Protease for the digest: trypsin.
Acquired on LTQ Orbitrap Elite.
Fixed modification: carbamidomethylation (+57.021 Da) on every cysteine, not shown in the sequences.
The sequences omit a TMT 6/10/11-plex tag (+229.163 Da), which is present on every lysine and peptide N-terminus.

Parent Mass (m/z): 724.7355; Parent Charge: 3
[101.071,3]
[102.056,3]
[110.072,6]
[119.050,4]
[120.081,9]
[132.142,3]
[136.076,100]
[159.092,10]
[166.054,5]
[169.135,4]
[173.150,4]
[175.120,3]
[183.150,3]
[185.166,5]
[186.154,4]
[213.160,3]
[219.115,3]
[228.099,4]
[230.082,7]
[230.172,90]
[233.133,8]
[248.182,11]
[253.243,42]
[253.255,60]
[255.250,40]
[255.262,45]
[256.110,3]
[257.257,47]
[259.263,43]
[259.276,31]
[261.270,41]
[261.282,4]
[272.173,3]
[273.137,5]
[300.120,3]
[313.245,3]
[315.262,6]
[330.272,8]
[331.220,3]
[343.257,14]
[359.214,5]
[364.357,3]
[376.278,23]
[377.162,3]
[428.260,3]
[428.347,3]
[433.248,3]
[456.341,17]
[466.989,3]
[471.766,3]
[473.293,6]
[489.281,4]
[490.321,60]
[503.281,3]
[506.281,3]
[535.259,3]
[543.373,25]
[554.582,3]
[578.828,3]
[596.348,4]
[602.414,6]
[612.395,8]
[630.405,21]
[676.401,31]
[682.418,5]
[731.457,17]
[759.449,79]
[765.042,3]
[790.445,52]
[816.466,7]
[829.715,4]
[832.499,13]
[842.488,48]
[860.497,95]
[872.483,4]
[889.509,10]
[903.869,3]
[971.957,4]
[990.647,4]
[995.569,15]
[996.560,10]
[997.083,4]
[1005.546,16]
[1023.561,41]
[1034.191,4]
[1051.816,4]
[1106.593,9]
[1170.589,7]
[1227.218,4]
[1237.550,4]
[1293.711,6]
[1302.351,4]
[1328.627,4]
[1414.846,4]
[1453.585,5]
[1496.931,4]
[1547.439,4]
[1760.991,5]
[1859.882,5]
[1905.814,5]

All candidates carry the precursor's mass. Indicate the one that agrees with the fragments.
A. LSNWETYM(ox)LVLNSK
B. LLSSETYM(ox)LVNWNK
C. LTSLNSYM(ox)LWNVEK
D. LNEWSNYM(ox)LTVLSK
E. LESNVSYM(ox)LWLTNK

Best fit: B

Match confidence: 99%
Ions assigned: [(102.056, "imm E"), (136.076, "imm Y"), (159.092, "imm W"), (185.166, "int(LV-28)"), (213.160, "int(LV)"), (230.172, "cleaved tag"), (315.262, "a(1)"), (343.257, "b(1)"), (376.278, "y(1)"), (428.347, "a(2)"), (456.341, "b(2)"), (473.293, "y(2)-17"), (490.321, "y(2)"), (543.373, "b(3)"), (602.414, "a(4)"), (612.395, "b(4)-18"), (630.405, "b(4)"), (676.401, "y(3)"), (731.457, "a(5)"), (759.449, "b(5)"), (790.445, "y(4)"), (832.499, "a(6)"), (842.488, "b(6)-18"), (860.497, "b(6)"), (872.483, "y(5)-17"), (889.509, "y(5)"), (995.569, "a(7)"), (1005.546, "b(7)-18"), (1023.561, "b(7)"), (1106.593, "b(8)-64"), (1170.589, "b(8)")]